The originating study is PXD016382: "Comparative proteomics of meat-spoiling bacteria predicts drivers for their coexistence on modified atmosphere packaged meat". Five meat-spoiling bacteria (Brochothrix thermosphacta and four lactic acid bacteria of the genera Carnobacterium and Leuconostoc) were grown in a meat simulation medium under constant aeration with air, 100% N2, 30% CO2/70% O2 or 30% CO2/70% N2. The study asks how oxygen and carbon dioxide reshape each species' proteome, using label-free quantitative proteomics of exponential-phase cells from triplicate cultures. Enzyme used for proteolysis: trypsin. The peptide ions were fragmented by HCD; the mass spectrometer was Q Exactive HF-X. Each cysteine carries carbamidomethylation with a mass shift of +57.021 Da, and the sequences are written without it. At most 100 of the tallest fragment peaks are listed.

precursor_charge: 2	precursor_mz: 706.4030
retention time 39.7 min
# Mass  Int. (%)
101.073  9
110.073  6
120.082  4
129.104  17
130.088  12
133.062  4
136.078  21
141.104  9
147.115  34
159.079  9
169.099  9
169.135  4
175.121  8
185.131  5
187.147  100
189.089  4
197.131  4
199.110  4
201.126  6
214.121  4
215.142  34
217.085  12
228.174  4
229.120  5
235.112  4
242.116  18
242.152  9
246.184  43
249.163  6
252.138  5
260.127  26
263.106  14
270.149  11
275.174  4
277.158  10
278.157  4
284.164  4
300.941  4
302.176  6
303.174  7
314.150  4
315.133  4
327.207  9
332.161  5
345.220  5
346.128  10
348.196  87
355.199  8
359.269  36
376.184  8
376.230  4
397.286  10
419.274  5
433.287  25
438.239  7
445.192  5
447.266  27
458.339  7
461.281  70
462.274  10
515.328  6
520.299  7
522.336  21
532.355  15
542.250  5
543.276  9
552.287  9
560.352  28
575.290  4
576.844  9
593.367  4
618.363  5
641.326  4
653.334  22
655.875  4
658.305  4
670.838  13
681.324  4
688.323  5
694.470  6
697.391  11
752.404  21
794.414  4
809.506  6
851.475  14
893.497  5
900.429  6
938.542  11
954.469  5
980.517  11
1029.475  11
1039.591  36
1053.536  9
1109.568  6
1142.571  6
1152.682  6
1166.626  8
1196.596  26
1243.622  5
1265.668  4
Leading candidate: TGTITEDHVVLVK (near certain)
Molecular formula: C62H106N16O21 | Precursor error: +13.9 ppm | Matched intensity: 29% | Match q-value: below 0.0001 | Protein match: Magnesium-transporting ATPase, P-type 1 (mgtA, A0A5F0MDN8) | Precursor neutral mass: 1410.791 Da | Order taken from the database: H8-V9
Ions assigned:
246.184  y2
1039.591  y9
359.269  y3
147.115  y1
260.127  b3
242.116  b3-H2O
129.104  y1-H2O
130.088  y1-NH3
938.542  y8
697.391  prec-H2O(2+)
346.128  int TED
159.079  b2
1053.536  b10
576.844  y10(2+)
1166.626  b11
355.199  b4-H2O
520.299  y9(2+)
458.339  y4
809.506  y7
694.470  y6
1152.682  y10
110.073  H immonium
618.363  y11-H2O(2+)
954.469  b9
228.174  y2-H2O
655.875  y12(2+)
Apparently also in the isolation window: APTIEEIDHQMK [z=2] - b2 169.099, b3 270.149, y2 278.157, y4 543.276, b6 641.326, y5 658.305, y8 1029.475, y9 1142.571, y10 1243.622